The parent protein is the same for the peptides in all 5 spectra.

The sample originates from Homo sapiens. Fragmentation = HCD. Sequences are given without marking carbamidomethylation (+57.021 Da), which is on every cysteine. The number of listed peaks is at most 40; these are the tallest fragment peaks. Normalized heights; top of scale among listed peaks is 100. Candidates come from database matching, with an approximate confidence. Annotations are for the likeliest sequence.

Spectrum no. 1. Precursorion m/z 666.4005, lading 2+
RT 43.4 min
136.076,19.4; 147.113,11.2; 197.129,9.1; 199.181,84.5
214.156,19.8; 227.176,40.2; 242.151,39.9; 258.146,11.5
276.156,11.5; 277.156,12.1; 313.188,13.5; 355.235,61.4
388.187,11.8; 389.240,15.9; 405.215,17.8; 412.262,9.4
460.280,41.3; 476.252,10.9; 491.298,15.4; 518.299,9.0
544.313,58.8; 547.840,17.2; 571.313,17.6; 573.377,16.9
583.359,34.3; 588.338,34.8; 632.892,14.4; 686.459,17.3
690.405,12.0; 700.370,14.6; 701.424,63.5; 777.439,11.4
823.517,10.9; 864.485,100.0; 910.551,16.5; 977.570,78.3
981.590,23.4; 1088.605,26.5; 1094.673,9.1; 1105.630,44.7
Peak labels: 147.113 -> y1, 276.156 -> y2, 389.240 -> y3, 460.280 -> y4, 588.338 -> y5, 701.424 -> y6, 864.485 -> y7, 977.570 -> y8, 1105.630 -> y9, 227.176 -> b2, 355.235 -> b3, 258.146 -> y2-H2O, 571.313 -> y5-NH3, 1088.605 -> y9-NH3, 544.313 -> y9-H2O++, 199.181 -> a2, 214.156 -> internal-LQ-CO, 242.151 -> internal-LQ, 277.156 -> internal-LY, 313.188 -> internal-LQA, 405.215 -> internal-QLY, 476.252 -> internal-YLQA, 518.299 -> internal-LQLY, 136.076 -> Imm-Y
ID: LLQLYLQALEK [0.99]

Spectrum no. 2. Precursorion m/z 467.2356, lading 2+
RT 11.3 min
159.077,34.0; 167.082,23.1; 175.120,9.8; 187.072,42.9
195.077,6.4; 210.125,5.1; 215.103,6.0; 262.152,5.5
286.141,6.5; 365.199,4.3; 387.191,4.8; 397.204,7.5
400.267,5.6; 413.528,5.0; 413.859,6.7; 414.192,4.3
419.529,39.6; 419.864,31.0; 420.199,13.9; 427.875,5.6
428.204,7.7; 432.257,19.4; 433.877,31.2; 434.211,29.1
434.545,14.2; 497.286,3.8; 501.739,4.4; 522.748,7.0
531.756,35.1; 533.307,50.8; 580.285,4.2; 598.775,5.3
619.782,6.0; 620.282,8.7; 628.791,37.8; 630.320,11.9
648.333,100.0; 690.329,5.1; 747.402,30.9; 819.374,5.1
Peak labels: 175.120 -> y1, 262.152 -> y2, 432.257 -> y4, 533.307 -> y5, 648.333 -> y6, 747.402 -> y7, 187.072 -> b2, 286.141 -> b3, 630.320 -> y6-H2O, 365.199 -> y7-H2O++, 159.077 -> a2, 215.103 -> internal-VD, 387.191 -> internal-AVDT
ID: DAVDTGISR [0.99]

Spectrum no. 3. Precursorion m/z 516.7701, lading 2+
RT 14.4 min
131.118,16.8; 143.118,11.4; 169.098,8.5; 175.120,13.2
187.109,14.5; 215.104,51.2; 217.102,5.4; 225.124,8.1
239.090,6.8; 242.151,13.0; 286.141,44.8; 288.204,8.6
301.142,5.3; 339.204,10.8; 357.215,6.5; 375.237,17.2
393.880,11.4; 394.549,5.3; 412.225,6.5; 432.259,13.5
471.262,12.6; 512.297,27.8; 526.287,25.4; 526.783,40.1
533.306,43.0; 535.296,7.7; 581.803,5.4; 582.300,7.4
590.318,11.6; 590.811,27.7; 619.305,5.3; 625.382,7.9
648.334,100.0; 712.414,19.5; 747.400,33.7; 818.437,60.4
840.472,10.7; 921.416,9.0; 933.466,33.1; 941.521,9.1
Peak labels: 175.120 -> y1, 375.237 -> y3, 432.259 -> y4, 533.306 -> y5, 648.334 -> y6, 747.400 -> y7, 818.437 -> y8, 933.466 -> y9, 215.104 -> b2, 286.141 -> b3, 187.109 -> a2
ID: VDAVDTGISR [0.99]

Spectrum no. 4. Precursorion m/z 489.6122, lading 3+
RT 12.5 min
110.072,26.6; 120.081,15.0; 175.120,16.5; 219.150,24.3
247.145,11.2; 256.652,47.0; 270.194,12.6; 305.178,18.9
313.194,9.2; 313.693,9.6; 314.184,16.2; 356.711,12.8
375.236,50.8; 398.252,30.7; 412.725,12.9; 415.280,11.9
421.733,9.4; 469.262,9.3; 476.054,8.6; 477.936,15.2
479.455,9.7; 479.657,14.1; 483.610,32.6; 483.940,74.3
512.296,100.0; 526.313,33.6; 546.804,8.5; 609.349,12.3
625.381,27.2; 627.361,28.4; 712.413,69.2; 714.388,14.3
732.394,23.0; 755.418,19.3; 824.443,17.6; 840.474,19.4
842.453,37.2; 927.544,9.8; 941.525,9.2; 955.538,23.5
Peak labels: 175.120 -> y1, 375.236 -> y3, 512.296 -> y4, 256.652 -> y4++, 625.381 -> y5, 313.194 -> y5++, 712.413 -> y6, 356.711 -> y6++, 840.474 -> y7, 941.525 -> y8, 270.194 -> b2, 398.252 -> b3, 526.313 -> b4, 627.361 -> b5, 314.184 -> b5++, 755.418 -> b6, 842.453 -> b7, 421.733 -> b7++, 955.538 -> b8, 546.804 -> b9++, 609.349 -> b5-H2O, 305.178 -> b5-H2O++, 824.443 -> b7-H2O, 412.725 -> b7-H2O++, 469.262 -> b8-H2O++, 927.544 -> a8, 483.610 -> precursor-H2O+++, 483.940 -> precursor-NH3+++, 110.072 -> Imm-H
ID: RLQQTQSLHSLR [0.99]

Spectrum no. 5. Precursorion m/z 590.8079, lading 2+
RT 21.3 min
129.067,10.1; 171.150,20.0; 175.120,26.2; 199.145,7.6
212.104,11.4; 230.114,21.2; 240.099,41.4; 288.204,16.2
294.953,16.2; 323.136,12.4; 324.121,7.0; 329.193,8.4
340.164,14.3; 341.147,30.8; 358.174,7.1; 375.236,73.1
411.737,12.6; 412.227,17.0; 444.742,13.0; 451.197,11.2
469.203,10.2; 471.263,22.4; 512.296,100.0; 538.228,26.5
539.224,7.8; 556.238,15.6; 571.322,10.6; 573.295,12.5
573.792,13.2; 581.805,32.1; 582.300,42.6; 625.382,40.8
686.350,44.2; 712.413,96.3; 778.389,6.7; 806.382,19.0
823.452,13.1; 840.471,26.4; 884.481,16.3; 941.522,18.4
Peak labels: 175.120 -> y1, 288.204 -> y2, 375.236 -> y3, 512.296 -> y4, 625.382 -> y5, 712.413 -> y6, 840.471 -> y7, 941.522 -> y8, 471.263 -> y8++, 240.099 -> b2, 341.147 -> b3, 469.203 -> b4, 556.238 -> b5, 806.382 -> b7, 823.452 -> y7-NH3, 411.737 -> y7-H2O++, 412.227 -> y7-NH3++, 323.136 -> b3-H2O, 324.121 -> b3-NH3, 451.197 -> b4-H2O, 538.228 -> b5-H2O, 212.104 -> a2, 778.389 -> a7, 581.805 -> precursor-H2O++, 582.300 -> precursor-NH3++, 230.114 -> internal-QT, 340.164 -> internal-QTQ-H2O, 358.174 -> internal-QTQ
ID: [Gln->pyro-Glu]-QQTQSLHSLR [0.99]

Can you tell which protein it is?
DNA fragmentation factor subunit alpha (DFFA, O00273).

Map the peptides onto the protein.
LLQLYLQALEK (191-201), VDAVDTGISR (220-229), DAVDTGISR (221-229), RLQQTQSLHSLR (296-307), QQTQSLHSLR (298-307).

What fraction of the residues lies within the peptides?
33 of its 331 residues (10%).